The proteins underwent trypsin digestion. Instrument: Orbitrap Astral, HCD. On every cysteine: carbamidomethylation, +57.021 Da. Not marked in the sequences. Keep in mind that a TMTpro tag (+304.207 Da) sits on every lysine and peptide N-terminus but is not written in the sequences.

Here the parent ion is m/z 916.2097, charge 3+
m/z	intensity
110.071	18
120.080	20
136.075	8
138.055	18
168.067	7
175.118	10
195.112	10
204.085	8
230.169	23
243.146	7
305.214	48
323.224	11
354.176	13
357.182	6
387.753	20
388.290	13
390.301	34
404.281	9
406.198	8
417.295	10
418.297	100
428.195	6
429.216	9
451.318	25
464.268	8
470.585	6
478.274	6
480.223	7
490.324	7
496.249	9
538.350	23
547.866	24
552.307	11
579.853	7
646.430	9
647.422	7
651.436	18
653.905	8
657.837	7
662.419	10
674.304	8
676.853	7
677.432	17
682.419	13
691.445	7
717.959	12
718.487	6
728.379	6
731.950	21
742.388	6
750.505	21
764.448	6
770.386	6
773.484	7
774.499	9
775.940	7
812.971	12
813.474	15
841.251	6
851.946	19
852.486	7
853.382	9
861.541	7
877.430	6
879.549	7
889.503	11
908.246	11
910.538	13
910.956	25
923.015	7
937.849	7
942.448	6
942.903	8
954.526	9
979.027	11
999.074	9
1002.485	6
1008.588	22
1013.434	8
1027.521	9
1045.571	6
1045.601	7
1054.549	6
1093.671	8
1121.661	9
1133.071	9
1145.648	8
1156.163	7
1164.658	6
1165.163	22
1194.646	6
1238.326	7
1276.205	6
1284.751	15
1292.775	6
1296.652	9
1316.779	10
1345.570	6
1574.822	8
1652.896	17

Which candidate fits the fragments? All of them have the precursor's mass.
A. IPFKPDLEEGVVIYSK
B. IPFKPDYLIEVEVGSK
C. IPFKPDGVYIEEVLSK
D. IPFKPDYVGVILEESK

C, that is, IPFKPDGVYIEEVLSK. The matched b and y ions number 8 for A, 9 for B, 18 for C and 10 for D.

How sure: 99%
Annotated peaks:
- imm. F, 120.080
- imm. Y, 136.075
- tag ion, 305.214
- a1, 390.301
- int. YIE, 406.198
- b1, 418.297
- y1, 451.318
- y2, 538.350
- b4++, 547.866
- y3, 651.436
- b6++, 653.905
- b3, 662.419
- int. PFK, 677.432
- b7++, 682.419
- b8++, 731.950
- y4, 750.505
- b9++, 813.474
- y5-H2O, 861.541
- y5, 879.549
- parent-NH3+++, 910.538
- b12++, 999.074
- y6, 1008.588
- y7, 1121.661
- y15-H2O++, 1156.163
- y15++, 1165.163
- y8, 1284.751
- y12, 1652.896